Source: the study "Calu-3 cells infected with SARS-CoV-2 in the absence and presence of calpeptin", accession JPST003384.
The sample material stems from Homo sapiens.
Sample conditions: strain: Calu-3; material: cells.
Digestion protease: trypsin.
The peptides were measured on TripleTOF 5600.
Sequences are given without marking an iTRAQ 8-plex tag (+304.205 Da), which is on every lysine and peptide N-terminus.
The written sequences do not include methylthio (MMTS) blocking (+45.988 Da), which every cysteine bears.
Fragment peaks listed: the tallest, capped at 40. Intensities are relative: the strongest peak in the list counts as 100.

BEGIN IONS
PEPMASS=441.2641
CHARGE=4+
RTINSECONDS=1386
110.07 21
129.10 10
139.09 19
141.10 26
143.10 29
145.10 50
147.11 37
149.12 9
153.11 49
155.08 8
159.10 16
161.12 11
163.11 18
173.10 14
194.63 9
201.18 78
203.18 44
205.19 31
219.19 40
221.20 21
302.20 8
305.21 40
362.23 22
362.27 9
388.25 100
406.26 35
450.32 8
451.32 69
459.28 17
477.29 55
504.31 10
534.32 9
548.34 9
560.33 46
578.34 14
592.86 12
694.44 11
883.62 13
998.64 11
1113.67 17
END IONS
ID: TATADDKK
Chance of being right: 0.99
Mods: only the fixed ones; Chemical formula: C55[13C]21H132N19[15N]3O24; Calculated mass: 1761.0400 Da; Error: -7.2 ppm; Intensity explained: 31%; Bonds covered: 7 of 7; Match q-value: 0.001; Observed mass: 1761.027 Da
Identified fragments: 451.32 is y1, 883.62 is y2, 998.64 is y3, 1113.67 is y4, 592.86 is y5 2+, 406.26 is b1, 477.29 is b2, 578.34 is b3, 459.28 is b2-H2O, 560.33 is b3-H2O, 305.21 is intact tag